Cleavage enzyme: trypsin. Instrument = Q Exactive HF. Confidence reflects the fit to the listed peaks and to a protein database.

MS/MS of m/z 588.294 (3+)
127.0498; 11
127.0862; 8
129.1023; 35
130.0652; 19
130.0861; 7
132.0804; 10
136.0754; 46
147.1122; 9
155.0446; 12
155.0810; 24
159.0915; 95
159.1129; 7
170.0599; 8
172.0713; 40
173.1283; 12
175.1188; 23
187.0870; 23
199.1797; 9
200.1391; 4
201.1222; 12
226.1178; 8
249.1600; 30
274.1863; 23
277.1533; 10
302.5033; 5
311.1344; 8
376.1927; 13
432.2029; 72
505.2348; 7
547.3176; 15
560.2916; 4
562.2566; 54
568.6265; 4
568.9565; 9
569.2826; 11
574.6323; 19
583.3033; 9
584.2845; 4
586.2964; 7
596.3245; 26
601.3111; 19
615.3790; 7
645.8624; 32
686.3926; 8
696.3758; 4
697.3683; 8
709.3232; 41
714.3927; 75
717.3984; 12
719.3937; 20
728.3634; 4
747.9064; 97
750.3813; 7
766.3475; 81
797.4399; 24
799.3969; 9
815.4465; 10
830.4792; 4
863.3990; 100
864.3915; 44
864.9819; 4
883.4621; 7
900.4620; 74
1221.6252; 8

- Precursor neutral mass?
  1761.860 Da, where the mass equals 3 times (m/z − 1.00728).

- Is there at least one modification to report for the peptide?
  No modification to report.

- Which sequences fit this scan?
  1. KGPNGFLWPGFGENSR | very strong

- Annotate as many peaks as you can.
  863.40 y8
159.09 Imm-W
766.35 y7
714.39 b7
900.46 b8
432.20 y8 2+
562.26 y5
709.32 y6
172.07 int(NG)
155.08 int(GP)
175.12 y1
601.31 b6
376.19 y3
583.30 b6-H2O
127.09 int(GP-CO)
697.37 b7-NH3
686.39 a7
505.23 y4
696.38 b7-H2O
584.28 b6-NH3

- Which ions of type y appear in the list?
  y1, y3, y4, y5, y6, y7 and y8.

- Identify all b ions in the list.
  b6, b7 and b8.